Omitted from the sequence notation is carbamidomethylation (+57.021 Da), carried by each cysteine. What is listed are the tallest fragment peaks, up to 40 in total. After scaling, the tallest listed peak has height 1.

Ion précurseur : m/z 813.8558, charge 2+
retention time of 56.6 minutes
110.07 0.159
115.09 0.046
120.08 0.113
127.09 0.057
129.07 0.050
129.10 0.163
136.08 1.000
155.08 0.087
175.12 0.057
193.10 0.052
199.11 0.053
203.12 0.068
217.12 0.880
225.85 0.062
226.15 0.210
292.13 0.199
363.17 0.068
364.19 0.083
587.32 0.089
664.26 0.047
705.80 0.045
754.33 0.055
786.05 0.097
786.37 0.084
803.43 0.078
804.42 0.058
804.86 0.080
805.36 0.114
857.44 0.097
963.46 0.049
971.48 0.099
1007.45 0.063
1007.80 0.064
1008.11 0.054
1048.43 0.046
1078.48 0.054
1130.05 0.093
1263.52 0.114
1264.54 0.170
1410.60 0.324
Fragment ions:
136.08,Y immonium
217.12,y2
1410.60,b13
226.15,internal-PK
292.13,b3
1264.54,y11
1263.52,b12
805.36,precursor-18^2 13C
120.08,F immonium
587.32,internal-PKVDF
364.19,y3
804.86,precursor-18^2
803.43,y7
363.17,b4
754.33,b14^2
1078.48,y9
199.11,y2-18
129.07,b2
963.46,y8
664.26,b7
705.80,b13^2
ID: AGYAGEDCPKVDFPT
Estimated confidence: very high
Chemical formula: C71H103N17O25S; Bond coverage: 9 of 14; Protein: Actin-like protein 6A (ACTL6A, O96019); Residues: 25-39; Taxon: Homo sapiens; Termini: one end was not made by the enzyme

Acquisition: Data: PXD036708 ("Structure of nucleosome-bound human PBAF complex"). Source species: Homo sapiens. Sample conditions: strain: Expi293F; material: purified recombinant PBAF complex bound to acetylated nucleosome; treatment: DSS cross-linking with ADP-BeF3. Digested with trypsin. Setup: Q Exactive, HCD.